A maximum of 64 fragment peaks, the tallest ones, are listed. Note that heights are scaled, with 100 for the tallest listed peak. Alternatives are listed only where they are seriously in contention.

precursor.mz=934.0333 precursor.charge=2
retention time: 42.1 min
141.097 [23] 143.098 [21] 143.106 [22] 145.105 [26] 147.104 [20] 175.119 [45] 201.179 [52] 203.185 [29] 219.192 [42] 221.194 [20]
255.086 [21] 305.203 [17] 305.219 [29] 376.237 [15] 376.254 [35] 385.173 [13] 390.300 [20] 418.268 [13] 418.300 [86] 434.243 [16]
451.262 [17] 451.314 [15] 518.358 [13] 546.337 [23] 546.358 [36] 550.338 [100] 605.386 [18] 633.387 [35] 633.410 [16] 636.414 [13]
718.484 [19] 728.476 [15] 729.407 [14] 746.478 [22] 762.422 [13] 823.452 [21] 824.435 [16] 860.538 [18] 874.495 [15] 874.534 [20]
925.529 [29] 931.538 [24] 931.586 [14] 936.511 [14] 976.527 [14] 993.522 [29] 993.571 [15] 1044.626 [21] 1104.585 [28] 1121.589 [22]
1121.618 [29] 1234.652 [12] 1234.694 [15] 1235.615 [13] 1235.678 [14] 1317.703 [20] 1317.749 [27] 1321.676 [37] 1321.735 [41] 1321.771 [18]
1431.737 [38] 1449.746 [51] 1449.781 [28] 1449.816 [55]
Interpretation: [iTRAQ8plex]-LQSLQGIGTDVYLR
Confidence: 0.99
Runners-up: n/a
Modifications: an iTRAQ 8-plex tag on the N-terminus
Matched intensity: 48%
Cleavages seen: 10 of 13
Protein match: Protein-serine/threonine kinase (BCKDK, A0ABI7XQ68)
Location: 386-399
Precursor neutral mass: 1866.052 Da
Interpreted peaks:
550.34: y4
418.30: b1
175.12: y1
1321.74: y12
1431.74: y13-H2O
546.36: b2
633.39: b3
925.53: parent-NH3²⁺
993.52: y9
1449.78: y13
1104.59: y10-NH3
1317.75: b10
931.54: b6
1121.59: y10
746.48: b4
1044.63: b7
390.30: a1
874.53: b5
718.48: a4
605.39: a3
451.26: y3
434.24: y3-NH3
1234.69: y11
976.53: y9-NH3
936.51: y8
518.36: a2

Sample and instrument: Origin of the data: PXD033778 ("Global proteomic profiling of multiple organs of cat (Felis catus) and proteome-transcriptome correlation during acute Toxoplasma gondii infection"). Organism: Felis catus. Experimental condition: time: 7 days post-infection. The proteins were cleaved with trypsin. MS/MS acquired on TripleTOF 5600.